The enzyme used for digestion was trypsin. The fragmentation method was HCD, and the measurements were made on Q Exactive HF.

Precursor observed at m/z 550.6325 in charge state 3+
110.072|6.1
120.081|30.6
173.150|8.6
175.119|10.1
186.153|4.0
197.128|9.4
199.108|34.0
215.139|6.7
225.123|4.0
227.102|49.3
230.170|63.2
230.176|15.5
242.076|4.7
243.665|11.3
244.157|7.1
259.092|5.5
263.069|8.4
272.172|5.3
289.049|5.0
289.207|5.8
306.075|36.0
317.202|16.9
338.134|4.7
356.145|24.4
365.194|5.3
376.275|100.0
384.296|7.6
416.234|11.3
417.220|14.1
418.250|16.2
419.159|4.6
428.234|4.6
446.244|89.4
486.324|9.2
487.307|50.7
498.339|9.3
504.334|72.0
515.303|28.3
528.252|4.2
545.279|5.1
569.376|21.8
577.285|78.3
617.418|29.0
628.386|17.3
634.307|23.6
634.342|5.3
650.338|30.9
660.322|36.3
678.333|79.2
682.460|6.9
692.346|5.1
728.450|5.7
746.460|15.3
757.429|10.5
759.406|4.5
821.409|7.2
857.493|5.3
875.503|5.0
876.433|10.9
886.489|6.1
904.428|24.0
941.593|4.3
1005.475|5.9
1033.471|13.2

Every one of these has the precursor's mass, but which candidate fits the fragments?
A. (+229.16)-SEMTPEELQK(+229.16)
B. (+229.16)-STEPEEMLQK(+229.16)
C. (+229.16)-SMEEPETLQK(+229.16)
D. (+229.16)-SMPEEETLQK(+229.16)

Choose A, (+229.16)-SEMTPEELQK(+229.16). For the b and y ions, the match counts are 11 for A, 6 for B, 6 for C and 5 for D.

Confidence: 99%
What each peak is: 199.108 (internal TP), 227.102 (internal PE), 230.170 (cleaved tag), 244.157 (y2-NH3 2+), 259.092 (internal EE), 289.207 (a1), 317.202 (b1), 338.134 (internal PEE-H2O), 356.145 (internal PEE), 376.275 (y1), 418.250 (a2), 428.234 (b2-H2O), 446.244 (b2), 486.324 (y2-H2O), 487.307 (y2-NH3), 504.334 (y2), 577.285 (b3), 617.418 (y3), 650.338 (a4), 660.322 (b4-H2O), 678.333 (b4), 728.450 (y4-H2O), 746.460 (y4), 857.493 (y5-H2O), 875.503 (y5), 876.433 (a6), 904.428 (b6), 1005.475 (a7), 1033.471 (b7)